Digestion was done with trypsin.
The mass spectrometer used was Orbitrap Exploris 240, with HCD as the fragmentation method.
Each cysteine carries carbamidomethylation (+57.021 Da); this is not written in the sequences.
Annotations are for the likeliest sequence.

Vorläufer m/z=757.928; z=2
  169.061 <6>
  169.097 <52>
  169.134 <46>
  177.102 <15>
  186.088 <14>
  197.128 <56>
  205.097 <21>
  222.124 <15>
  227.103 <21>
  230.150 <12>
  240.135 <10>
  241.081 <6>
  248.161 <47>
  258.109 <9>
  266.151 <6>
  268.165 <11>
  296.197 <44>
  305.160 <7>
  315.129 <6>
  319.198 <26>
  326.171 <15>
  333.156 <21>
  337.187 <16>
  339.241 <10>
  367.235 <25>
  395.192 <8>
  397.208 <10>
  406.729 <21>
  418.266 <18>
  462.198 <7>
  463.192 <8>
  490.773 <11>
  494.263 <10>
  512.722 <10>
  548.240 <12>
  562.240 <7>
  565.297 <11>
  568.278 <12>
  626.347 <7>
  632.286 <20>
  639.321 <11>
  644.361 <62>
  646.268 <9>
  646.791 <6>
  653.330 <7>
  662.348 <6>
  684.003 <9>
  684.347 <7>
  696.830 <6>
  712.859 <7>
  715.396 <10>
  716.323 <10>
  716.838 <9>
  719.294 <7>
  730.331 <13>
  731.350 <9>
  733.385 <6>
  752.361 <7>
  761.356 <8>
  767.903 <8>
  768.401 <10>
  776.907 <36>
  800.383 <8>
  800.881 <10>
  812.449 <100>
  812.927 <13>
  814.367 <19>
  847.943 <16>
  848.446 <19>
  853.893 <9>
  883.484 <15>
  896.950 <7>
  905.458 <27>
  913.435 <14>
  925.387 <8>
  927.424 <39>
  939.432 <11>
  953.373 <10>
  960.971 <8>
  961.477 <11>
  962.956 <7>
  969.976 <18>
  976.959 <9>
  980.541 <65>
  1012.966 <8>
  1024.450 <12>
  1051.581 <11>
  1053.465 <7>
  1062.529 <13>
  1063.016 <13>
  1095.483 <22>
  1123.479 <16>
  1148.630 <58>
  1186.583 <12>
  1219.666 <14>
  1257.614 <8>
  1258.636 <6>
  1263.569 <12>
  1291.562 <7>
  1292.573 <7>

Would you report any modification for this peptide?
No.

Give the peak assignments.
y2 (248.161) | y3 (319.198) | y4 (418.266) | y6 (644.361) | y7 (715.396) | y8 (812.449) | y8(2+) (406.729) | y9 (883.484) | y10 (980.541) | y10(2+) (490.773) | y11 (1051.581) | y12 (1148.630) | y13 (1219.666) | b2 (197.128) | b3 (296.197) | b4 (367.235) | y2-H2O (230.150) | y6-H2O (626.347) | a2 (169.134) | a4 (339.241) | internal APA (240.135) | internal PAP (266.151) | internal VAP (268.165) | internal PEV (326.171) | internal APAP (337.187) | internal PAPE (395.192) | internal APEV (397.208) | internal PAPEV (494.263) | internal PAPEVA (565.297)

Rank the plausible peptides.
PVVAPAPAPAPEVATK
Estimated confidence: fairly confident, 90%
Also possible: none

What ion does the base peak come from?
m/z 812.449: y8, the last 8 residues (PAPEVATK), charge 1+.

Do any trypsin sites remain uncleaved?
No missed cleavages.

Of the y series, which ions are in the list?
y2, y3, y4, y6, y7, y8, y9, y10, y11, y12 and y13.

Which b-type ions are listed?
b2, b3 and b4.